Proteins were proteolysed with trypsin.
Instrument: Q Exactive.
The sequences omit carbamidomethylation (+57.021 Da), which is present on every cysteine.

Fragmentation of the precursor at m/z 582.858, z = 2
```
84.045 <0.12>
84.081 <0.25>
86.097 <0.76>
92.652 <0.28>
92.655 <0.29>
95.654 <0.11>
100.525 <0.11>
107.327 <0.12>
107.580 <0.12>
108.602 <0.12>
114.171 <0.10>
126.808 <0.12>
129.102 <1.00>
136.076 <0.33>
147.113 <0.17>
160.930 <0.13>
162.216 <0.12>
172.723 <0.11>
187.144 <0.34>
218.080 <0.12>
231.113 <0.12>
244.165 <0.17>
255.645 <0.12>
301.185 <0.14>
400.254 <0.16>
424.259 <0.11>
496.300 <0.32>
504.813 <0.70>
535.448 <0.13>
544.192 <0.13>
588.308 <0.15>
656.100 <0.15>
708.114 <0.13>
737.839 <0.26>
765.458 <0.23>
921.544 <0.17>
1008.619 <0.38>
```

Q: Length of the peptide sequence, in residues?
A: It has 11 residues.

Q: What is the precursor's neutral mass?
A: The neutral mass is 1163.701 Da, from (m/z − 1.00728) × 2.

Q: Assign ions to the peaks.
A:
imm E-H2O 84.045
imm K-NH3 84.081
imm L/I 86.097
a2+ 129.102
y1+ 147.113
y2+ 244.165
y3+ 301.185
y4+ 400.254
b8-NH3++ 424.259
y9-NH3++ 496.300
y9++ 504.813
b7+ 765.458
b9+ 921.544
y9+ 1008.619

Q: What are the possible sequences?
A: GVPIRLEVGPK [0.99]

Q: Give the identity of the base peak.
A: It is a2+ at m/z 129.102: the first 2 residues (GV), charge 1+, minus CO.